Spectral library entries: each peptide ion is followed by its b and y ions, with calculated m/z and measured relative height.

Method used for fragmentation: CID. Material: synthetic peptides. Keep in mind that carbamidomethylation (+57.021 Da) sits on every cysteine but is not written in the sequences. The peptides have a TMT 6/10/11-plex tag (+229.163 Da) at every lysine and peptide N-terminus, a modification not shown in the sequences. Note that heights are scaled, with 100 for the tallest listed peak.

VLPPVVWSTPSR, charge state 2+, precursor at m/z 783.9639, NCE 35
#1 m_z = 329.239; int = 35; ion = b1
#2 m_z = 359.204; int = 2; ion = y3
#3 m_z = 442.323; int = 43; ion = b2
#4 m_z = 460.251; int = 1; ion = y4
#5 m_z = 539.375; int = 1; ion = b3
#6 m_z = 547.283; int = 2; ion = y5
#7 m_z = 563.306; int = 10; ion = y10^2
#8 m_z = 733.363; int = 6; ion = y6
#9 m_z = 735.497; int = 5; ion = b5
#10 m_z = 832.431; int = 4; ion = y7
#11 m_z = 834.565; int = 8; ion = b6
#12 m_z = 931.500; int = 1; ion = y8
#13 m_z = 1020.644; int = 3; ion = b7
#14 m_z = 1028.552; int = 10; ion = y9
#15 m_z = 1107.676; int = 4; ion = b8
#16 m_z = 1125.605; int = 100; ion = y10
#17 m_z = 1208.724; int = 4; ion = b9
#18 m_z = 1238.689; int = 28; ion = y11

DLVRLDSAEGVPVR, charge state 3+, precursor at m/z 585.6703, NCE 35
#1 m_z = 175.119; int = 4; ion = y1
#2 m_z = 274.187; int = 1; ion = y2
#3 m_z = 345.197; int = 10; ion = b1
#4 m_z = 357.229; int = 9; ion = b4^2
#5 m_z = 371.240; int = 6; ion = y3
#6 m_z = 413.771; int = 1; ion = b5^2
#7 m_z = 458.281; int = 6; ion = b2
#8 m_z = 470.309; int = 2; ion = y4
#9 m_z = 471.285; int = 100; ion = b6^2
#10 m_z = 514.801; int = 6; ion = b7^2
#11 m_z = 521.780; int = 2; ion = y10^2
#12 m_z = 527.330; int = 19; ion = y5
#13 m_z = 550.319; int = 6; ion = b8^2
#14 m_z = 557.350; int = 8; ion = b3
#15 m_z = 614.840; int = 21; ion = b9^2
#16 m_z = 643.351; int = 23; ion = b10^2
#17 m_z = 656.373; int = 6; ion = y6
#18 m_z = 692.885; int = 39; ion = b11^2
#19 m_z = 727.410; int = 5; ion = y7
#20 m_z = 814.442; int = 30; ion = y8
#21 m_z = 929.469; int = 2; ion = y9
#22 m_z = 1042.553; int = 2; ion = y10

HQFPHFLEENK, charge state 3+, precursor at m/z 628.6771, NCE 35
#1 m_z = 248.147; int = 1; ion = b2^2
#2 m_z = 321.682; int = 5; ion = b3^2
#3 m_z = 367.229; int = 5; ion = b1
#4 m_z = 370.208; int = 4; ion = b4^2
#5 m_z = 376.276; int = 17; ion = y1
#6 m_z = 438.738; int = 100; ion = b5^2
#7 m_z = 490.319; int = 34; ion = y2
#8 m_z = 495.288; int = 14; ion = b2
#9 m_z = 504.782; int = 4; ion = y6^2
#10 m_z = 512.272; int = 92; ion = b6^2
#11 m_z = 568.814; int = 68; ion = b7^2
#12 m_z = 573.311; int = 5; ion = y7^2
#13 m_z = 621.838; int = 8; ion = y8^2
#14 m_z = 633.335; int = 6; ion = b8^2
#15 m_z = 642.356; int = 44; ion = b3
#16 m_z = 695.372; int = 2; ion = y9^2
#17 m_z = 697.856; int = 36; ion = b9^2
#18 m_z = 739.409; int = 2; ion = b4
#19 m_z = 748.404; int = 59; ion = y4
#20 m_z = 754.878; int = 20; ion = b10^2
#21 m_z = 759.401; int = 2; ion = y10^2
#22 m_z = 861.488; int = 48; ion = y5
#23 m_z = 876.468; int = 17; ion = b5
#24 m_z = 1008.556; int = 20; ion = y6
#25 m_z = 1023.536; int = 1; ion = b6
#26 m_z = 1145.615; int = 2; ion = y7

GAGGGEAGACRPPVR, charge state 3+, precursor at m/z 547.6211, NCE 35
#1 m_z = 175.119; int = 14; ion = y1
#2 m_z = 234.650; int = 1; ion = y4^2
#3 m_z = 287.192; int = 3; ion = b1
#4 m_z = 312.701; int = 3; ion = y5^2
#5 m_z = 358.229; int = 5; ion = b2
#6 m_z = 371.240; int = 3; ion = y3
#7 m_z = 392.716; int = 2; ion = y6^2
#8 m_z = 415.250; int = 4; ion = b3
#9 m_z = 428.235; int = 4; ion = y7^2
#10 m_z = 456.745; int = 3; ion = y8^2
#11 m_z = 468.293; int = 40; ion = y4
#12 m_z = 472.272; int = 7; ion = b4
#13 m_z = 492.264; int = 95; ion = y9^2
#14 m_z = 529.293; int = 23; ion = b5
#15 m_z = 556.785; int = 2; ion = y10^2
#16 m_z = 585.296; int = 3; ion = y11^2
#17 m_z = 587.285; int = 40; ion = b11^2
#18 m_z = 613.807; int = 3; ion = y12^2
#19 m_z = 624.394; int = 2; ion = y5
#20 m_z = 635.812; int = 1; ion = b12^2
#21 m_z = 642.317; int = 7; ion = y13^2
#22 m_z = 658.336; int = 66; ion = b6
#23 m_z = 677.836; int = 8; ion = y14^2
#24 m_z = 684.338; int = 4; ion = b13^2
#25 m_z = 729.373; int = 9; ion = b7
#26 m_z = 733.872; int = 100; ion = b14^2
#27 m_z = 786.394; int = 7; ion = b8
#28 m_z = 857.431; int = 4; ion = b9
#29 m_z = 1017.462; int = 2; ion = b10

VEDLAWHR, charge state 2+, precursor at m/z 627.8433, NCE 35
#1 m_z = 312.178; int = 3; ion = y2
#2 m_z = 329.239; int = 6; ion = b1
#3 m_z = 458.281; int = 11; ion = b2
#4 m_z = 498.257; int = 5; ion = y3
#5 m_z = 540.787; int = 5; ion = b7^2
#6 m_z = 569.294; int = 5; ion = y4
#7 m_z = 573.308; int = 100; ion = b3
#8 m_z = 682.378; int = 92; ion = y5
#9 m_z = 686.392; int = 6; ion = b4
#10 m_z = 757.429; int = 17; ion = b5
#11 m_z = 797.405; int = 10; ion = y6
#12 m_z = 926.448; int = 15; ion = y7
#13 m_z = 943.509; int = 26; ion = b6
#14 m_z = 1080.568; int = 22; ion = b7

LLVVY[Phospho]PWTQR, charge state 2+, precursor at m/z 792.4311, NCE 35
#1 m_z = 303.178; int = 10; ion = y2
#2 m_z = 343.254; int = 87; ion = b1
#3 m_z = 344.182; int = 13; ion = y5^2
#4 m_z = 404.225; int = 14; ion = y3
#5 m_z = 456.338; int = 89; ion = b2
#6 m_z = 515.231; int = 5; ion = y7^2
#7 m_z = 555.407; int = 100; ion = b3
#8 m_z = 564.766; int = 8; ion = y8^2
#9 m_z = 590.305; int = 11; ion = y4
#10 m_z = 621.308; int = 13; ion = y9^2
#11 m_z = 654.475; int = 61; ion = b4
#12 m_z = 687.357; int = 56; ion = y5
#13 m_z = 897.505; int = 60; ion = b5
#14 m_z = 930.387; int = 37; ion = y6
#15 m_z = 994.558; int = 15; ion = b6
#16 m_z = 1029.455; int = 90; ion = y7
#17 m_z = 1128.524; int = 86; ion = y8
#18 m_z = 1180.637; int = 25; ion = b7
#19 m_z = 1241.608; int = 78; ion = y9
#20 m_z = 1281.685; int = 2; ion = b8
#21 m_z = 1409.743; int = 20; ion = b9

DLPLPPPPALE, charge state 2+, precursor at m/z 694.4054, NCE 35
#1 m_z = 261.145; int = 2; ion = y2
#2 m_z = 429.234; int = 2; ion = y4
#3 m_z = 458.281; int = 3; ion = b2
#4 m_z = 526.287; int = 6; ion = y5
#5 m_z = 623.340; int = 11; ion = y6
#6 m_z = 668.418; int = 100; ion = b4
#7 m_z = 720.393; int = 73; ion = y7
#8 m_z = 765.471; int = 9; ion = b5
#9 m_z = 862.524; int = 4; ion = b6
#10 m_z = 959.576; int = 1; ion = b7
#11 m_z = 1127.666; int = 2; ion = b9

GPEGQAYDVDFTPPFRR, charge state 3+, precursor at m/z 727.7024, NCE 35
#1 m_z = 287.192; int = 4; ion = b1
#2 m_z = 288.174; int = 5; ion = y4^2
#3 m_z = 336.701; int = 37; ion = y5^2
#4 m_z = 384.244; int = 1; ion = b2
#5 m_z = 387.224; int = 4; ion = y6^2
#6 m_z = 460.759; int = 95; ion = y7^2
#7 m_z = 478.288; int = 1; ion = y3
#8 m_z = 513.287; int = 17; ion = b3
#9 m_z = 518.272; int = 4; ion = y8^2
#10 m_z = 567.806; int = 100; ion = y9^2
#11 m_z = 570.308; int = 4; ion = b4
#12 m_z = 575.341; int = 7; ion = y4
#13 m_z = 625.320; int = 3; ion = y10^2
#14 m_z = 672.394; int = 21; ion = y5
#15 m_z = 698.367; int = 19; ion = b5
#16 m_z = 706.852; int = 4; ion = y11^2
#17 m_z = 742.370; int = 3; ion = y12^2
#18 m_z = 769.404; int = 27; ion = b6
#19 m_z = 773.442; int = 4; ion = y6
#20 m_z = 834.910; int = 27; ion = y14^2
#21 m_z = 920.510; int = 8; ion = y7
#22 m_z = 932.468; int = 12; ion = b7
#23 m_z = 947.958; int = 14; ion = y16^2
#24 m_z = 1003.994; int = 36; ion = b16^2
#25 m_z = 1035.537; int = 2; ion = y8
#26 m_z = 1047.495; int = 68; ion = b8
#27 m_z = 1134.605; int = 3; ion = y9
#28 m_z = 1146.563; int = 7; ion = b9
#29 m_z = 1261.590; int = 45; ion = b10
#30 m_z = 1408.658; int = 3; ion = b11
#31 m_z = 1509.706; int = 4; ion = b12

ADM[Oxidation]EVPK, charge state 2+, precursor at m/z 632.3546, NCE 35
#1 m_z = 416.234; int = 75; ion = b2
#2 m_z = 473.328; int = 100; ion = y2
#3 m_z = 572.397; int = 25; ion = y3
#4 m_z = 692.312; int = 25; ion = b4
#5 m_z = 791.381; int = 38; ion = b5
#6 m_z = 848.475; int = 25; ion = y5

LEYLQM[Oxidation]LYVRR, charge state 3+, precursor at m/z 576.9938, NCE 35
#1 m_z = 472.297; int = 33; ion = b2
#2 m_z = 635.360; int = 100; ion = b3
#3 m_z = 748.444; int = 67; ion = b4
#4 m_z = 777.931; int = 100; ion = b10^2
#5 m_z = 876.503; int = 33; ion = b5

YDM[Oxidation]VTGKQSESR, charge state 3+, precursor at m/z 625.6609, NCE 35
#1 m_z = 262.151; int = 50; ion = y2
#2 m_z = 508.260; int = 50; ion = b2
#3 m_z = 684.361; int = 33; ion = y10^2
#4 m_z = 807.416; int = 100; ion = b10^2

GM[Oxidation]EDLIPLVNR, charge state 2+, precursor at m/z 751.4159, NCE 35
#1 m_z = 598.367; int = 50; ion = y5
#2 m_z = 678.297; int = 75; ion = b4
#3 m_z = 711.451; int = 75; ion = y6
#4 m_z = 824.535; int = 100; ion = y7
#5 m_z = 904.465; int = 75; ion = b6